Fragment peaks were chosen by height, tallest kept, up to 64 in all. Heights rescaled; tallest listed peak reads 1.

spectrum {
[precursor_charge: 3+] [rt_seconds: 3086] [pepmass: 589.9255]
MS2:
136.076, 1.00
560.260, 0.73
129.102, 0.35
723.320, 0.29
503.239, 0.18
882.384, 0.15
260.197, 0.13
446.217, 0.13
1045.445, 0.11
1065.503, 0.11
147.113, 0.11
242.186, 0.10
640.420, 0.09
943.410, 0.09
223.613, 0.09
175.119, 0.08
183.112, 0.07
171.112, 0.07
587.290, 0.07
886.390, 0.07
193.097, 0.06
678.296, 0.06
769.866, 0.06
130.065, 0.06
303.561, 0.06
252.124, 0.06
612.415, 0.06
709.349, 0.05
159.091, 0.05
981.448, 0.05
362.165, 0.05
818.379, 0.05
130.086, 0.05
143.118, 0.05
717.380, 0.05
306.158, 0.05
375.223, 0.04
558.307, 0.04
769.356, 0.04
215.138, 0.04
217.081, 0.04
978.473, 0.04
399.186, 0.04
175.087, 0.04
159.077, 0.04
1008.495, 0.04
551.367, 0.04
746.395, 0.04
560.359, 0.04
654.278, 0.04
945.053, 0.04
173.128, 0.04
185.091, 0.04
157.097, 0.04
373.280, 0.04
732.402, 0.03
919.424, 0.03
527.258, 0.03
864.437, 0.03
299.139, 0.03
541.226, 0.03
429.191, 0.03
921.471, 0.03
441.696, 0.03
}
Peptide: KTM[Oxidation]DWFGYYGGPC[Propionamide]R (prob. 99%)
Modified residues: oxidation on M3 and propionamide on C13
Molecular formula: C80H110N20O22S2
Calculated monoisotopic mass: 1766.7545 Da
Mass error: +0.1 ppm
Cleavages seen: 9 of 13
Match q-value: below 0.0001
From protein: 4-hydroxy-2-oxoglutarate aldolase, mitochondrial (HOGA1, Q0P5I5)
Position in protein: 290-303
Peak annotations: y1 = 175.119; y2(2+) = 175.087; y3 = 446.217; y3(2+) = 223.613; y4 = 503.239; y4(2+) = 252.124; y5 = 560.260; y6 = 723.320; y6(2+) = 362.165; y7 = 886.390; y8 = 943.410; b5 = 678.296; b7 = 882.384; b7(2+) = 441.696; b8 = 1045.445; y3-17 = 429.191; b7-64 = 818.379; b8-64 = 981.448; Imm-Y = 136.076; Imm-W = 159.091
Probable second peptide in the scan: IGSGFDNIDIK (2+), giving y1 = 147.113; b2 = 171.112; y2 = 260.197; y3 = 375.223; y6 = 717.380; y8 = 921.471; y9 = 1008.495

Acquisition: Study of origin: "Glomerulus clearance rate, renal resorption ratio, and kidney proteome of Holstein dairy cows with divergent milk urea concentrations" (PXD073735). Species of origin: Bos taurus. The sample: strain: German Holstein; material: kidney cortex and medulla; medium: total mixed ration, 15% crude protein. Proteins were subjected to digestion with trypsin. The mass spectrometer was Q Exactive HF.